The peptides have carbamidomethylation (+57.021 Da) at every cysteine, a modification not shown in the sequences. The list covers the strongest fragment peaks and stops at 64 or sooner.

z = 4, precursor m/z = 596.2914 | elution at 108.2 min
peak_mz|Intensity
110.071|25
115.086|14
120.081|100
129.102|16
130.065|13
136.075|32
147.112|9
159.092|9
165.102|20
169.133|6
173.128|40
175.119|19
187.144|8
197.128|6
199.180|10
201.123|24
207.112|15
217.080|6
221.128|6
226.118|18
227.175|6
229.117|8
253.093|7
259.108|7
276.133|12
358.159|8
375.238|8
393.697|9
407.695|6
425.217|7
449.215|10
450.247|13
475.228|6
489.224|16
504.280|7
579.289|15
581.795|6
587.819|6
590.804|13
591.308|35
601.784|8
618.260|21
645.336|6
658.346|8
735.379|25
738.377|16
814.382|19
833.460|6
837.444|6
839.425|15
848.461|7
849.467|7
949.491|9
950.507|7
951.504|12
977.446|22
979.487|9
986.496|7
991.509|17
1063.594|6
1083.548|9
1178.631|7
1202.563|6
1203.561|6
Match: DVHHEPVYPQPPFTFSELSR (almost certain)
Mods: none
Theoretical neutral mass: 2381.1440 Da
Precursor mass error: -3.2 ppm
Intensity explained: 59%
Bonds covered: 14 of 19
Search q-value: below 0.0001
From protein: DNA polymerase alpha subunit B (Pola2, P33611)
Position in protein: 428-447
Order not fixed by the main ion series: D1-H4, P9-Q10, L18-S19
Fragment assignments: 120.081 -> imm F | 173.128 -> internal-LS-CO | 591.308 -> y5 | 136.075 -> imm Y | 110.071 -> imm H | 201.123 -> internal-LS | 977.446 -> b8 | 618.260 -> b5 | 814.382 -> b7 | 175.119 -> y1 | 226.118 -> internal-PQ | 738.377 -> y6 | 489.224 -> b4 | 839.425 -> y7 | 590.804 -> y10(2+) | 1083.548 -> y9 | 358.159 -> b6(2+) | 375.238 -> y3 | 601.784 -> b10(2+) | 504.280 -> y4 | 986.496 -> y8 | 407.695 -> b7(2+) | 197.128 -> internal-PV | 581.795 -> y10-H2O(2+) | 1203.561 -> b10 M+1 | 217.080 -> internal-SE | 1202.563 -> b10 | 169.133 -> internal-PV-CO
Another precursor seems to contribute: FQPVHDLTIGVEFGAR [z=3] - 276.133 -> b2 | 450.247 -> y4 | 579.289 -> y5 | 735.379 -> y7 | 848.461 -> y8

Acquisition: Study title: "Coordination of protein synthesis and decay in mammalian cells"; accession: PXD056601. Taxon: Mus musculus. Digestion protease: trypsin. The spectra come from Orbitrap Exploris 480, and fragmentation was by HCD.